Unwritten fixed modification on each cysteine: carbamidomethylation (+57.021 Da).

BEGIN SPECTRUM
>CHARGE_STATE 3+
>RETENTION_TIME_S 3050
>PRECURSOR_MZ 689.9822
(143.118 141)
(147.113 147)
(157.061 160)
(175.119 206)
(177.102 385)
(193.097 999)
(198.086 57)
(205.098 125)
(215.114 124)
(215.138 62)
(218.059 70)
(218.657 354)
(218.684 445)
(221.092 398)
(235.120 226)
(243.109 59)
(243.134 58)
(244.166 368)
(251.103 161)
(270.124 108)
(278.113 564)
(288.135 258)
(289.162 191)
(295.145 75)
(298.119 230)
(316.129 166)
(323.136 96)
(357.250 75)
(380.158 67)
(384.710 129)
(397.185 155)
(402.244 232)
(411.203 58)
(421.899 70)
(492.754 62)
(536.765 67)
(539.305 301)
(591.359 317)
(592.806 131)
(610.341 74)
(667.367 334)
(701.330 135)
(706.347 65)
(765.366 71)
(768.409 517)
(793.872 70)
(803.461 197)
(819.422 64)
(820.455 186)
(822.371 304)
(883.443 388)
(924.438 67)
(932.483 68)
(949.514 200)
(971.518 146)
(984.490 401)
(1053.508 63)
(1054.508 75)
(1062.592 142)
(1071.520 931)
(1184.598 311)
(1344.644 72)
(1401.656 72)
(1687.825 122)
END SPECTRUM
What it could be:
1. GYGFGGGAGCLSTDTGAHLNR (confidence 99%)
Modifications: only the fixed ones
Theoretical neutral mass: 2066.9228 Da
Intensity explained: 60%
Backbone bonds with an ion: 18 of 20
Residues whose order the peaks leave open: G1-Y2, G7-A8
Fragment assignments: 175.119 -> y1+, 177.102 -> int GF-CO, 193.097 -> a2+, 205.098 -> int GF, 218.059 -> int GC, 221.092 -> b2+, 243.109 -> int GGGA, 278.113 -> b3+, 289.162 -> y2+, 384.710 -> y7++, 402.244 -> y3+, 492.754 -> y9++, 539.305 -> y4+, 592.806 -> y11++, 610.341 -> y5+, 667.367 -> y6+, 701.330 -> y13++, 765.366 -> y15++, 768.409 -> y7+, 793.872 -> y16++, 822.371 -> y17++, 883.443 -> y8+, 924.438 -> y19++, 984.490 -> y9+, 1053.508 -> y10-H2O+, 1054.508 -> y10-NH3+, 1071.520 -> y10+, 1184.598 -> y11+, 1344.644 -> y12+, 1401.656 -> y13+

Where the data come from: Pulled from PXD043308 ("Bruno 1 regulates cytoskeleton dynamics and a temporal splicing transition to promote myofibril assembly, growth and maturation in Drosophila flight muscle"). Species sampled: Drosophila melanogaster. The sample: material: flight muscle. The digesting enzyme was trypsin. Instrument used: Q Exactive HF. Fragmentation used: HCD.